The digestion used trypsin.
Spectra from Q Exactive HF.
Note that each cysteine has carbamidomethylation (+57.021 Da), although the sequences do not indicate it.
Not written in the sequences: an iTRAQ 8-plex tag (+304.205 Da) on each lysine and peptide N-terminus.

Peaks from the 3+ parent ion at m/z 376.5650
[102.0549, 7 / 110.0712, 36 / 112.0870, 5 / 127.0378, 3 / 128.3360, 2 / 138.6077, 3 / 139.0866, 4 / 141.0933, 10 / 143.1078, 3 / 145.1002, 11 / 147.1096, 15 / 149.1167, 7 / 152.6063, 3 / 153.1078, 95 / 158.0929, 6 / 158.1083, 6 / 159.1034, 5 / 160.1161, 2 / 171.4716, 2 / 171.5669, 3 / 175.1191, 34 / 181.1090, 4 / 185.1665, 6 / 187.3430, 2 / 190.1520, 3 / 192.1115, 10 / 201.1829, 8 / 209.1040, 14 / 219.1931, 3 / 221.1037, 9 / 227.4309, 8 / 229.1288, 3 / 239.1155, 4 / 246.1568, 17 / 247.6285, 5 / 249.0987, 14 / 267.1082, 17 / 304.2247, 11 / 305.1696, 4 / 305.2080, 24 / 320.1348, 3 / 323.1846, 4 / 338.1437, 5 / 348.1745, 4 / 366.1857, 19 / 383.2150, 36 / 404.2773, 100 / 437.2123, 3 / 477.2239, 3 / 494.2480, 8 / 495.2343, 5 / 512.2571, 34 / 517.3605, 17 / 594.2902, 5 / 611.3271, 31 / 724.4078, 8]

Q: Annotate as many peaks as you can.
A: 175.1191 -> y1, 246.1568 -> y2, 383.2150 -> y3, 192.1115 -> y3^2, 512.2571 -> y4, 611.3271 -> y5, 724.4078 -> y6, 404.2773 -> b1, 517.3605 -> b2, 158.0929 -> y1-NH3, 229.1288 -> y2-NH3, 366.1857 -> y3-NH3, 494.2480 -> y4-H2O, 495.2343 -> y4-NH3, 247.6285 -> y4-H2O^2, 181.1090 -> int(HA-CO), 209.1040 -> int(HA), 239.1155 -> int(EH-CO), 249.0987 -> int(EH-H2O), 267.1082 -> int(EH), 320.1348 -> int(EHA-H2O), 338.1437 -> int(EHA), 437.2123 -> int(VEHA), 102.0549 -> Imm-E, 110.0712 -> Imm-H, 112.0870 -> Imm-R-NH3

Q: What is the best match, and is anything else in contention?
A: VIVEHAR (secure)

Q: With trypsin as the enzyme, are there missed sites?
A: Missed sites: 0.

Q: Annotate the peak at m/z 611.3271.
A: m/z 611.3271 is due to y5, that is, the last 5 residues (VEHAR), charge 1+.